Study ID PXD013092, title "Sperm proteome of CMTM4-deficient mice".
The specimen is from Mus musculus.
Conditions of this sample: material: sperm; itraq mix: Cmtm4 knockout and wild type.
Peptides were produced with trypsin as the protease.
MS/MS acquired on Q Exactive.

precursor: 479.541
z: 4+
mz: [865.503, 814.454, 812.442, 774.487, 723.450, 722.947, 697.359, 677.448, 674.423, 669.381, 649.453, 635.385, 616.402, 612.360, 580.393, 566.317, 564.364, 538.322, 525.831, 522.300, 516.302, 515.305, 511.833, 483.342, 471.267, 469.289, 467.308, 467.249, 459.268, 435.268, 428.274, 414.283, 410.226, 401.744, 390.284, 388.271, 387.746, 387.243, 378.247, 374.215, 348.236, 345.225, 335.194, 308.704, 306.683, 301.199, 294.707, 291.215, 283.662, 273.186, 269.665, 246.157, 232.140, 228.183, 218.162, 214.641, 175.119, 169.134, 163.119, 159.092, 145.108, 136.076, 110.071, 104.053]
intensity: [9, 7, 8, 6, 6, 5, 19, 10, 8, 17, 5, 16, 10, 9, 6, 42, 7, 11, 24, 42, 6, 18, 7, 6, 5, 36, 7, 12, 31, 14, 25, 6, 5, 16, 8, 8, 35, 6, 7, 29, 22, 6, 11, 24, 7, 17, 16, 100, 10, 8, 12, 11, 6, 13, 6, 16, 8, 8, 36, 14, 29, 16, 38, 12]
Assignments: 291.215 y1 | 428.274 y2 | 214.641 y2 2+ | 515.305 y3 | 612.360 y4 | 306.683 y4 2+ | 669.381 y5 | 335.194 y5 2+ | 865.503 y7 | 674.423 y10 2+ | 722.947 y11 2+ | 246.157 b1 | 374.215 b2 | 471.267 b3 | 469.289 b6 2+ | 525.831 b7 2+ | 218.162 a1 | 467.308 internal PPK[iTRAQ4plex] | 483.342 internal PK[iTRAQ4plex]L | 564.364 internal PPPK[iTRAQ4plex] | 580.393 internal PPK[iTRAQ4plex]L | 677.448 internal PPPK[iTRAQ4plex]L | 110.071 immonium H | 145.108 cleaved tag | 723.450 y11 2+ M+1
Top hit: [iTRAQ4plex]-TQPPPK[iTRAQ4plex]LPVGPSHK[iTRAQ4plex]
P(correct): 99%
Next best: none
Formula: C80[13C]9H147N22[15N]3O21
Calculated mass: 1914.1416 Da
Explained intensity: 45%
Neutral mass: 1914.135 Da